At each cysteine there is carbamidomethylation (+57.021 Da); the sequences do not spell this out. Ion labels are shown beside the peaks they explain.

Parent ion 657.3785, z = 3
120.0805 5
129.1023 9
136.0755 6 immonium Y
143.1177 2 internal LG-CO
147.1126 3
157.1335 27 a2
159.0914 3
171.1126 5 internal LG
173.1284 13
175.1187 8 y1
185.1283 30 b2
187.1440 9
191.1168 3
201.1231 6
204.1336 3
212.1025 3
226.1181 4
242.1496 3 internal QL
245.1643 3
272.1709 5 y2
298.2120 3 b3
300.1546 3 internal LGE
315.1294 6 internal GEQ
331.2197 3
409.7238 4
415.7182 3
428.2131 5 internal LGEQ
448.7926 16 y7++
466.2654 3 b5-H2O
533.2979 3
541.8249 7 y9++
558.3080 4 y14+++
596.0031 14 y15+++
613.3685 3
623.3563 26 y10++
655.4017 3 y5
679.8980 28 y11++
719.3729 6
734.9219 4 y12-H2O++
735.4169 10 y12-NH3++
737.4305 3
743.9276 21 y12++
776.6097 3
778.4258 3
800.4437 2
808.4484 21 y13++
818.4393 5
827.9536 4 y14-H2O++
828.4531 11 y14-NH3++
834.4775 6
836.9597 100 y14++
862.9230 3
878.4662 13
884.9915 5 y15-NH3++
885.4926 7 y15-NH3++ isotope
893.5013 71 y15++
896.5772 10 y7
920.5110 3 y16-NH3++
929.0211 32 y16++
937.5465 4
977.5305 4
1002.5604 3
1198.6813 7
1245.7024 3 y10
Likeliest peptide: LALGEQLYADKIINRPR (prob. 0.99)
Molecular formula: C88H148N26O25 | Calculated mass: 1969.1109 Da | Explained intensity: 78% | Bonds covered: 12 of 16 | Source protein: Endolytic murein transglycosylase (mltG, P28306) | Protein positions: 51-67 | Neutral mass: 1969.114 Da | Residues the ladder does not order: A9-D10, K11-I12, I13-R15

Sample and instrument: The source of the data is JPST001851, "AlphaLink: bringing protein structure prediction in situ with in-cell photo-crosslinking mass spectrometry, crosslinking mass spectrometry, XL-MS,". The sample derives from Escherichia coli. Recorded for this sample: run type: fraction series; strain: K12; material: cells; treatment: photo-leucine labelling and in-cell UV crosslinking; dose: 0.75 mM photo-leucine; time: 22 h growth; medium: M9 minimal medium with 0.2% glucose; extract: membrane fraction, crosslinked peptides enriched by SCX and SEC; fraction: SCX20_SEC10. Digest: trypsin. MS/MS acquired on Orbitrap Fusion Lumos.